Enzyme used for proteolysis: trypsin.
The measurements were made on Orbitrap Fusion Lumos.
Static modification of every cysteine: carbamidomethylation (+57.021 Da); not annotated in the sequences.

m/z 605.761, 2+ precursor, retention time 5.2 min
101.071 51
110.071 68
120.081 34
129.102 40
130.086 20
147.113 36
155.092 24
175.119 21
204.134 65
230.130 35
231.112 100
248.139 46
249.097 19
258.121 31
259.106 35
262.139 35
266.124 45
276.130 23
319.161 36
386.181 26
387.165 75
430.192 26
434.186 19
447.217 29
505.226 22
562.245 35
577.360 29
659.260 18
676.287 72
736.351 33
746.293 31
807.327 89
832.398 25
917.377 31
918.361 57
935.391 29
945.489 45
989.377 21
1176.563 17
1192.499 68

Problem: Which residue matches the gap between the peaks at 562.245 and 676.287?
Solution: Measured gap 114.042 versus residue mass 114.043: a match to asparagine (N).

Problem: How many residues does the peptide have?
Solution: Residues: 10.

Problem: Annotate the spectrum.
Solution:
- y7, 807.327
- b3-NH3, 387.165
- y6, 676.287
- y2, 204.134
- y8-NH3, 918.361
- a1, 101.071
- a2, 248.139
- y1-H2O, 129.102
- y1, 147.113
- y3, 319.161
- b2-NH3, 259.106
- y5, 562.245
- immonium F, 120.081
- y8-H2O, 917.377
- b6-H2O, 746.293
- b2-H2O, 258.121
- y8, 935.391
- y4, 447.217
- b3-H2O, 386.181
- y4-NH3, 430.192
- b2, 276.130
- b8-H2O, 989.377
- y1-NH3, 130.086
- y6-NH3, 659.260

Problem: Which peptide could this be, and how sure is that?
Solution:
1) QFQMNDQDGK (confidence 0.99)

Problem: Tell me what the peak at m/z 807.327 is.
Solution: You are looking at y7 at m/z 807.327, which corresponds to the last 7 residues (MNDQDGK), charge 1+.

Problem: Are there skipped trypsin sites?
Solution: Count: 0.

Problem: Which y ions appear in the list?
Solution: y1, y2, y3, y4, y5, y6, y7 and y8.

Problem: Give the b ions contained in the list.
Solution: b2.